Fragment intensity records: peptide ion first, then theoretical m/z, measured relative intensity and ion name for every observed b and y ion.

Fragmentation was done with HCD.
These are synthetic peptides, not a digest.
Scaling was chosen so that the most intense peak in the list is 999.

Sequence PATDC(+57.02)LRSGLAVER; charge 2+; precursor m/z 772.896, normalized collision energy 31
169.097 : 115 = b(2);
175.119 : 556 = y(1);
270.145 : 53 = b(3);
304.162 : 43 = y(2);
385.172 : 65 = b(4);
403.230 : 31 = y(3);
474.267 : 42 = y(4);
500.799 : 43 = y(9)²⁺;
536.266 : 18 = b(10)²⁺;
545.202 : 22 = b(5);
571.785 : 123 = b(11)²⁺;
580.814 : 999 = y(10)²⁺;
587.351 : 12 = y(5);
621.319 : 39 = b(12)²⁺;
638.327 : 61 = y(11)²⁺;
644.373 : 65 = y(6);
658.286 : 23 = b(6);
685.840 : 50 = b(13)²⁺;
688.851 : 44 = y(12)²⁺;
724.370 : 41 = y(13)²⁺;
731.405 : 179 = y(7);
814.388 : 55 = b(7);
901.420 : 16 = b(8);
1071.525 : 42 = b(10);
1142.562 : 61 = b(11);
1241.631 : 61 = b(12);
1370.673 : 229 = b(13)

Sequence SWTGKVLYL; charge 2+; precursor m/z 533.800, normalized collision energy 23
132.102 : 206 = y(1);
274.119 : 640 = b(2);
295.165 : 224 = y(2);
375.166 : 79 = b(3);
386.721 : 10 = b(7)²⁺;
408.249 : 10 = y(3);
468.253 : 72 = b(8)²⁺;
490.284 : 39 = y(8)²⁺;
560.283 : 20 = b(5);
635.413 : 18 = y(5);
659.351 : 49 = b(6);
692.434 : 229 = y(6);
772.435 : 280 = b(7);
793.482 : 999 = y(7);
935.499 : 238 = b(8)

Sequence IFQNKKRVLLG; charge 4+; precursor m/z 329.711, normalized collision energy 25
189.123 : 77 = y(2);
261.160 : 44 = b(2);
338.878 : 68 = b(8)³⁺;
376.573 : 285 = b(9)³⁺;
401.584 : 644 = y(10)³⁺;
407.287 : 15 = y(7)²⁺;
414.268 : 26 = b(10)³⁺;
458.280 : 26 = b(7)²⁺;
464.309 : 127 = y(8)²⁺;
507.814 : 999 = b(8)²⁺;
528.338 : 141 = y(9)²⁺;
557.377 : 16 = y(5);
564.356 : 797 = b(9)²⁺;
685.472 : 14 = y(6);
1014.621 : 11 = b(8)

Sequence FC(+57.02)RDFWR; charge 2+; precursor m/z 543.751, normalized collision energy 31
175.119 : 999 = y(1);
308.106 : 151 = b(2);
312.150 : 188 = y(4)²⁺;
390.201 : 135 = y(5)²⁺;
464.207 : 144 = b(3);
470.216 : 101 = y(6)²⁺;
508.267 : 947 = y(3);
579.234 : 826 = b(4);
623.294 : 476 = y(4);
726.303 : 463 = b(5);
912.382 : 481 = b(6)

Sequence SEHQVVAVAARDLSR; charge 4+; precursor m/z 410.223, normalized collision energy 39
175.119 : 803 = y(1);
217.082 : 67 = b(2);
262.151 : 89 = y(2);
354.141 : 516 = b(3);
359.204 : 103 = y(6)²⁺;
375.235 : 359 = y(3);
394.722 : 521 = y(7)²⁺;
444.257 : 515 = y(8)²⁺;
479.775 : 999 = y(9)²⁺;
482.199 : 699 = b(4);
490.262 : 196 = y(4);
529.309 : 216 = y(10)²⁺;
581.268 : 310 = b(5)

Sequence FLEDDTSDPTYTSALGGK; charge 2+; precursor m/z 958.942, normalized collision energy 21
147.113 : 18 = y(1);
204.134 : 60 = y(2);
261.156 : 550 = y(3);
261.160 : 550 = b(2);
374.240 : 123 = y(4);
390.202 : 148 = b(3);
445.277 : 63 = y(5);
505.229 : 123 = b(4);
532.309 : 135 = y(6);
620.256 : 174 = b(5);
633.357 : 240 = y(7);
649.317 : 6 = y(13)²⁺;
721.304 : 177 = b(6);
764.344 : 18 = y(15)²⁺;
796.420 : 80 = y(8);
808.336 : 115 = b(7);
828.865 : 318 = y(16)²⁺;
885.407 : 75 = y(17)²⁺;
897.468 : 34 = y(9);
923.363 : 586 = b(8);
994.520 : 999 = y(10);
1109.547 : 308 = y(11);
1121.463 : 39 = b(10);
1196.579 : 332 = y(12);
1284.527 : 74 = b(11);
1297.627 : 188 = y(13);
1385.574 : 42 = b(12);
1412.654 : 105 = y(14);
1472.606 : 14 = b(13);
1527.681 : 181 = y(15);
1543.643 : 29 = b(14);
1656.724 : 183 = y(16);
1656.728 : 183 = b(15);
1713.749 : 17 = b(16);
1770.771 : 7 = b(17)

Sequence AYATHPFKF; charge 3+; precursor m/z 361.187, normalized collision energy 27
166.086 : 999 = y(1);
235.108 : 222 = b(2);
269.655 : 103 = y(4)²⁺;
294.181 : 384 = y(2);
338.184 : 400 = y(5)²⁺;
388.708 : 116 = y(6)²⁺;
424.227 : 471 = y(7)²⁺;
441.250 : 105 = y(3);
505.758 : 146 = y(8)²⁺;
538.302 : 827 = y(4);
675.361 : 96 = y(5);
776.409 : 82 = y(6);
847.446 : 76 = y(7)

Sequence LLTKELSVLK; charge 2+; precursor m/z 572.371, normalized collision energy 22
147.113 : 237 = y(1);
227.175 : 354 = b(2);
260.197 : 154 = y(2);
328.223 : 108 = b(3);
359.265 : 29 = y(3);
408.763 : 38 = y(7)²⁺;
442.776 : 15 = b(8)²⁺;
446.297 : 73 = y(4);
456.318 : 29 = b(4);
459.287 : 999 = y(8)²⁺;
499.318 : 21 = b(9)²⁺;
515.829 : 334 = y(9)²⁺;
559.381 : 103 = y(5);
585.361 : 63 = b(5);
688.424 : 206 = y(6);
698.445 : 65 = b(6);
785.477 : 31 = b(7);
816.519 : 144 = y(7);
884.545 : 135 = b(8);
917.567 : 522 = y(8);
997.629 : 173 = b(9);
1030.651 : 15 = y(9)